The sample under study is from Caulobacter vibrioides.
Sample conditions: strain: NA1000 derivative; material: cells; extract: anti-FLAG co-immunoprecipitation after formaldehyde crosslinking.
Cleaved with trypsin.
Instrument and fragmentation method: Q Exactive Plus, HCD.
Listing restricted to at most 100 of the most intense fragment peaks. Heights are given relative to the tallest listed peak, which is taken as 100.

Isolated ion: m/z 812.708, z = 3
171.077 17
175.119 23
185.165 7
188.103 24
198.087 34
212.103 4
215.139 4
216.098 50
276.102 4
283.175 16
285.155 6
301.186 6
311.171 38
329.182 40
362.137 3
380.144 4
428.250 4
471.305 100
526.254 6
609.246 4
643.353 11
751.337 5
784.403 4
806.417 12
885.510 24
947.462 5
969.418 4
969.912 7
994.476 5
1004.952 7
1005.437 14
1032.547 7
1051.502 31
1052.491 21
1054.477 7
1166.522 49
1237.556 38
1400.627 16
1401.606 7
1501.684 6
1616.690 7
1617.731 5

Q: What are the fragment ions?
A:
  175.119 y1 +R
  471.305 y4 +PAK
  643.353 y6 +GD
  806.417 y7 +Y
  994.476 y9 +GM
  1051.502 y10 +G
  526.254 y10^2+
  1166.522 y11 +N[+0.9840]
  1237.556 y12 +A
  1400.627 y13 +Y
  1501.684 y14 +T
  751.337 y14^2+
  1616.690 y15 +D
  969.418 y18^2+ +SAY
  1004.952 y19^2+ +A
  1054.477 y20^2+ +V
  216.098 b2 +NT
  329.182 b3 +I
  428.250 b4 +V
  285.155 y5-NH3^2+
  198.087 b2-H2O
  311.171 b3-H2O
  188.103 a2
  301.186 a3
  215.139 int TI
  362.137 int YDT-H2O
  380.144 int YDT
  969.912 y18^2+ M+1

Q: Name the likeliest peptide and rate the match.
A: NTIVASAYDTYAN[+0.9840]GGMYGDPAKR
Assignment confidence: 0.99

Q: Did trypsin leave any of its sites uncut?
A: Cleavage did not occur after K22; the total is 1.

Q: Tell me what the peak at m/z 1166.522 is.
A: The ion y11 gives the peak at m/z 1166.522; it corresponds to the last 11 residues (NGGMYGDPAKR), charge 1+.

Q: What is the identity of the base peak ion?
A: That's y4 at m/z 471.305, in other words the last 4 residues (PAKR), charge 1+.